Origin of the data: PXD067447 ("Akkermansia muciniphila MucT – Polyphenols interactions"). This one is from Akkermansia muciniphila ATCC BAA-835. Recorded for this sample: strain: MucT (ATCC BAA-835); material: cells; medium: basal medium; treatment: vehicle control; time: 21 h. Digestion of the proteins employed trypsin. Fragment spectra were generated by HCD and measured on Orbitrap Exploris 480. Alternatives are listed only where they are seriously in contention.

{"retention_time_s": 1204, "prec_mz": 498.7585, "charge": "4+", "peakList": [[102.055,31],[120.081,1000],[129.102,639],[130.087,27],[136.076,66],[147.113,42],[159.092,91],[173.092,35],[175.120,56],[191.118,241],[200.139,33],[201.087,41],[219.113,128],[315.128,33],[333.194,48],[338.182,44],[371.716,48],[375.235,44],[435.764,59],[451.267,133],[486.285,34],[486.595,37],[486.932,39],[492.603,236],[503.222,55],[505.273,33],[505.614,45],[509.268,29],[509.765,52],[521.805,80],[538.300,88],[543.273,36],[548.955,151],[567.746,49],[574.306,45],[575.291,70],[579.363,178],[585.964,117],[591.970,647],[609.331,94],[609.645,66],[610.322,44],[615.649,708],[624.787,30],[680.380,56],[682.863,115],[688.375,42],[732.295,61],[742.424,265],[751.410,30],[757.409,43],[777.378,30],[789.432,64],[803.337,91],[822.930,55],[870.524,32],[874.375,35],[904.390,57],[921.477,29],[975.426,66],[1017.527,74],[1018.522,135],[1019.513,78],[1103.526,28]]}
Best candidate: FAEMAREDATKYKIYR (very strong, 99%)
Mods: none
Theoretical neutral mass: 1990.9935 Da
Precursor mass error: +5.7 ppm
Explained intensity: 57%
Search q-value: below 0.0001
Protein: Carboxyl-terminal protease (Amuc_1631, B2UM07)
Fragment assignments: 175.12 is y(1) | 338.18 is y(2) | 451.27 is y(3) | 579.36 is y(4) | 742.42 is y(5) | 371.72 is y(5)^2+ | 870.52 is y(6) | 435.76 is y(6)^2+ | 486.29 is y(7)^2+ | 521.81 is y(8)^2+ | 757.41 is y(12)^2+ | 505.27 is y(12)^3+ | 822.93 is y(13)^2+ | 548.96 is y(13)^3+ | 591.97 is y(14)^3+ | 615.65 is y(15)^3+ | 219.11 is b(2) | 191.12 is a(2) | 173.09 is int(AT) | 201.09 is int(AE) | 102.06 is Imm-E | 120.08 is Imm-F | 136.08 is Imm-Y